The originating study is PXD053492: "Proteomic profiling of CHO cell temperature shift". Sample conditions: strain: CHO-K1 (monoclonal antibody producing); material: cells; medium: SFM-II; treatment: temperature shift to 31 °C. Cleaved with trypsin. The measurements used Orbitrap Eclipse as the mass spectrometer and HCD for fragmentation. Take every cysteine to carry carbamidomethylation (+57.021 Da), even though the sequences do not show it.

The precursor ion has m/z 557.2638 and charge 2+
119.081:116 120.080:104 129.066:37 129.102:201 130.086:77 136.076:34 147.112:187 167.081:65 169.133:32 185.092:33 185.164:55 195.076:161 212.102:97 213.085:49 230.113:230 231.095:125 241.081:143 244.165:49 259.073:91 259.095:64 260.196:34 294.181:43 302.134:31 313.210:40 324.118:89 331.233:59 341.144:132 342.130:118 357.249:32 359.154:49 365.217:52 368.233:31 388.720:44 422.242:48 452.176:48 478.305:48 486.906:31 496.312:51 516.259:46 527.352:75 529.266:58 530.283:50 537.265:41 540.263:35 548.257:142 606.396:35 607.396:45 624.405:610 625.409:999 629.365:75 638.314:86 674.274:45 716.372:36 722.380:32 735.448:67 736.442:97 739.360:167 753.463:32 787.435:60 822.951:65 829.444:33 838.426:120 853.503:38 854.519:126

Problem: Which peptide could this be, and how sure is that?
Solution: QM[Oxidation]VTTDFQK, almost certain

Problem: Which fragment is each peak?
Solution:
| m/z | ion |
|---|---|
| 120.080 | Imm-F |
| 129.102 | y1-H2O |
| 130.086 | y1-NH3 |
| 147.112 | y1 |
| 212.102 | b2-CH4SO |
| 259.073 | b2-NH3 |
| 422.242 | y3 |
| 537.265 | y4 |
| 548.257 | p-H2O^2 |
| 638.314 | y5 |
| 674.274 | b6-H2O |
| 739.360 | y6 |
| 838.426 | y7 |